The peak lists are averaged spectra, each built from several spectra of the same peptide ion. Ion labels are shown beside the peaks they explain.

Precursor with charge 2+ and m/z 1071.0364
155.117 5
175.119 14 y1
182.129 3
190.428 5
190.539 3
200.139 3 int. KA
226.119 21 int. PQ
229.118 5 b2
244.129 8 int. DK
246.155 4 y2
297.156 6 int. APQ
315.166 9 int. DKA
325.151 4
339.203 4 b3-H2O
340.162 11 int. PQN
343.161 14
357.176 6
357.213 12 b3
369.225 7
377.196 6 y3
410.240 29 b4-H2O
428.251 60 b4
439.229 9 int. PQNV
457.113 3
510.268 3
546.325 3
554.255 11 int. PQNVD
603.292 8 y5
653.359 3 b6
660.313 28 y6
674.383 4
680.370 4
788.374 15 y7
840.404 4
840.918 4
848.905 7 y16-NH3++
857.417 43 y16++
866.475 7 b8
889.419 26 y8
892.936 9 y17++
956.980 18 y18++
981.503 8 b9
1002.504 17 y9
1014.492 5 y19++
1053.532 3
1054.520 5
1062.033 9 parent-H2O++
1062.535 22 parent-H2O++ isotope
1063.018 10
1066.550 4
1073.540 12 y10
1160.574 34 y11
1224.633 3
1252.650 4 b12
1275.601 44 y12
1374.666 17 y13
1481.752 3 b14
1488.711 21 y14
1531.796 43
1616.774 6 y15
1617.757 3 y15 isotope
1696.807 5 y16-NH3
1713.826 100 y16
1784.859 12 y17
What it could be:
1) IDKAPQNVDSALTQGPEMAR - very high, 99%
Formula: C89H149N27O32S
Share of listed intensity explained: 83%
From protein: Soluble lytic murein transglycosylase (slt, P0AGC3)
Protein positions: 395-414
Taxon: Escherichia coli
Residues the ladder does not order: P16-E17

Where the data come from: The origin of the sample is Escherichia coli. Fragmentation was done with HCD.